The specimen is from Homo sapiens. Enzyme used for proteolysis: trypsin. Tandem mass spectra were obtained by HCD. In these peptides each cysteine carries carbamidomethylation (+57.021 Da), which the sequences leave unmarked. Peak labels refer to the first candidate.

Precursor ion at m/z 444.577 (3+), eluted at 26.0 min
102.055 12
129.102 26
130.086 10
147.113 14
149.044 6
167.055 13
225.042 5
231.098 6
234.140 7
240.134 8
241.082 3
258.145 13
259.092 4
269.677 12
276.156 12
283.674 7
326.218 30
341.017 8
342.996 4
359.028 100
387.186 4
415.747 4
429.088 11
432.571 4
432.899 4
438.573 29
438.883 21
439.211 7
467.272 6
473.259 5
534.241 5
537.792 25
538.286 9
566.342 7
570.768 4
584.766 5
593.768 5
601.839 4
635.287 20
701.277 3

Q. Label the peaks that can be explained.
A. [(147.113, "y1"), (276.156, "y2"), (534.241, "y4"), (635.287, "y5"), (537.792, "y9++"), (601.839, "y10++"), (258.145, "b2"), (129.102, "y1-H2O"), (130.086, "y1-NH3"), (387.186, "y3-H2O"), (240.134, "b2-H2O"), (467.272, "b4-H2O"), (234.140, "b4-H2O++"), (566.342, "b5-H2O"), (283.674, "b5-H2O++"), (102.055, "a1"), (438.573, "p-H2O+++")]

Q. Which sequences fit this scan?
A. EKARVITEEEK
Assignment confidence: firm

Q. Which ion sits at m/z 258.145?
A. m/z 258.145 is identified as b2, representing the first 2 residues (EK), charge 1+.

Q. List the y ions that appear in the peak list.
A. y1, y2, y4, y5, y9 and y10.

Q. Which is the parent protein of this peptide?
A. Large ribosomal subunit protein eL13 (RPL13, P26373), residues 164 to 174.